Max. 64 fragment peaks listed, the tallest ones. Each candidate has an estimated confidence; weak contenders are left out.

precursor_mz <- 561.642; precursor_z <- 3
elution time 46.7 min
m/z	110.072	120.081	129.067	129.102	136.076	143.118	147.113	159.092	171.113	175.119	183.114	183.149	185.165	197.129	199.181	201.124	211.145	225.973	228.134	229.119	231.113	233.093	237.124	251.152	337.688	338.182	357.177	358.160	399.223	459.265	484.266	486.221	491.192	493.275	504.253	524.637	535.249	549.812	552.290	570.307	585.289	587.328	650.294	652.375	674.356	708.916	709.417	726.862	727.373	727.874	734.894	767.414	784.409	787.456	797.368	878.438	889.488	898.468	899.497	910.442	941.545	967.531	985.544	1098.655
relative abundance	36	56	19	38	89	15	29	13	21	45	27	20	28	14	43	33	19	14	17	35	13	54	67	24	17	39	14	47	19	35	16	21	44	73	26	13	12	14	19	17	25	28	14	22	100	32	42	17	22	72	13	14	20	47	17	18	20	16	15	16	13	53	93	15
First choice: GAVEEVLPTLSQQGVR - 99%
Modified residues: none; Explained intensity: 34%; Measured neutral mass: 1681.904 Da; Order not fixed by the main ion series: G1-A2, P8-L10, Q13-V15
Peak identities:
ion	m/z
y6	674.356
y9	985.544
y9++	493.275
y9-H2O	967.531
int VEE	358.160
y1	175.119
y4	459.265
y5	587.328
b6	585.289
b5	486.221
b2	129.067
int PTLS	399.223
y6++	337.688
b3	228.134
y5-NH3	570.307
y9-H2O++	484.266
b4	357.177
y10++	549.812

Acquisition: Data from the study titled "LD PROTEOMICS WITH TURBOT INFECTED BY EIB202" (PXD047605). This sample is of Scophthalmus maximus origin. Sample conditions: material: liver lipid droplets; time: 48 hours post-injection; treatment: PBS injection (control). The digesting enzyme was trypsin. The mass spectrometer used was Q Exactive HF, with HCD as the fragmentation method.